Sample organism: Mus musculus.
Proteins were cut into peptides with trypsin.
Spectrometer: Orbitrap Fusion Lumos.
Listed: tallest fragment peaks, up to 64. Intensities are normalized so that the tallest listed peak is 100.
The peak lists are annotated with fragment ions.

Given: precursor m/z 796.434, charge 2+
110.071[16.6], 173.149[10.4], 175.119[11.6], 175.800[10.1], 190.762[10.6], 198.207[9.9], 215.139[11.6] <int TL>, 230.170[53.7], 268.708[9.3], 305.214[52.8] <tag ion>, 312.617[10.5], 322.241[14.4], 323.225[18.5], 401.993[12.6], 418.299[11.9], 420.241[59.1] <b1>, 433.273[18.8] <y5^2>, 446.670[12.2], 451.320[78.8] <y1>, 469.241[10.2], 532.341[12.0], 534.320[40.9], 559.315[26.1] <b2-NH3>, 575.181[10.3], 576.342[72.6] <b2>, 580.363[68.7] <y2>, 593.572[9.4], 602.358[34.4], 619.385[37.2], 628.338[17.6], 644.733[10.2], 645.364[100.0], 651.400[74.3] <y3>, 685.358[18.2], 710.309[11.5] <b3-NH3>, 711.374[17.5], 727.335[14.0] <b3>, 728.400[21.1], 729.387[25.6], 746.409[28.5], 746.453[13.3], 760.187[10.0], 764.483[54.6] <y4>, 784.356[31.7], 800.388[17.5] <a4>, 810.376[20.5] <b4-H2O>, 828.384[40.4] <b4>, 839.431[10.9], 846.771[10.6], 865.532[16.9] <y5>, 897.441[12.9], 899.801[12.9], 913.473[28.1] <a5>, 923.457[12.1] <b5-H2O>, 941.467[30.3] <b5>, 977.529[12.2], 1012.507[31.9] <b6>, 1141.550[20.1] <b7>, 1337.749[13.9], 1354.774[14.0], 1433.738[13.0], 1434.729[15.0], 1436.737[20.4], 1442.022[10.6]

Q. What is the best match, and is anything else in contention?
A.
1. [TMTpro]-DRC[Trioxidation]TLAEK[TMTpro], highly likely

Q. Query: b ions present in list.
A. b1, b2, b3, b4, b5, b6 and b7.

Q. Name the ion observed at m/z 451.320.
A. It is y1 at m/z 451.320: the last residue (K), charge 1+.